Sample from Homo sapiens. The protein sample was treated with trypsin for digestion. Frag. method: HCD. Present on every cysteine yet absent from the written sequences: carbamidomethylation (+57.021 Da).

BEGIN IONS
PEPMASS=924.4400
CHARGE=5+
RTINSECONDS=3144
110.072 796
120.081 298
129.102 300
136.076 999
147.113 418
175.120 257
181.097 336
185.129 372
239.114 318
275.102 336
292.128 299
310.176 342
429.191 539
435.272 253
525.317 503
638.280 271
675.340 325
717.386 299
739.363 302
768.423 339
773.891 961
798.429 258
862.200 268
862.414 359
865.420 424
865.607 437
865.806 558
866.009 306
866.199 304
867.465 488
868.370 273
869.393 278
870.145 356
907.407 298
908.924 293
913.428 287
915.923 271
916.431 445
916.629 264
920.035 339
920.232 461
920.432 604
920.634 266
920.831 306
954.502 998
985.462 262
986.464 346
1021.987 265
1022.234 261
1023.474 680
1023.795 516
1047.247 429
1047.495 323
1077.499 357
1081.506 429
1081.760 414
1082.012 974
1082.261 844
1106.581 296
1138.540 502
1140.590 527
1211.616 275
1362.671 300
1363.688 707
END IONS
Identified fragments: 147.113 [y1 +K] | 525.317 [y4 +HQL] | 867.465 [y8] | 954.502 [y9 +S] | 1140.590 [y10 +W] | 1211.616 [y11 +A] | 773.891 [y14 2+ +PTH] | 986.464 [y17 2+ +FYD] | 1021.987 [y18 2+ +A] | 920.432 [y25 3+] | 129.102 [a1] | 920.831 [parent-H2O 5+] | 429.191 [internal YQH] | 110.072 [Imm-H] | 120.081 [Imm-F] | 136.076 [Imm-Y]
Peptide call: (carb)-LYDVPANSMRLKYQHTGAVLDCAFYDPTHAWSGGLDHQLK, 90%
Molecular formula: C206H305N57O61S2 | Theoretical neutral mass: 4617.1958 Da | Intensity explained: 32% | Measured neutral mass: 4617.164 Da | Order taken from the database: L1-H15, T16-C22, F24-D26, P27-H29, G33-D36, H37-L39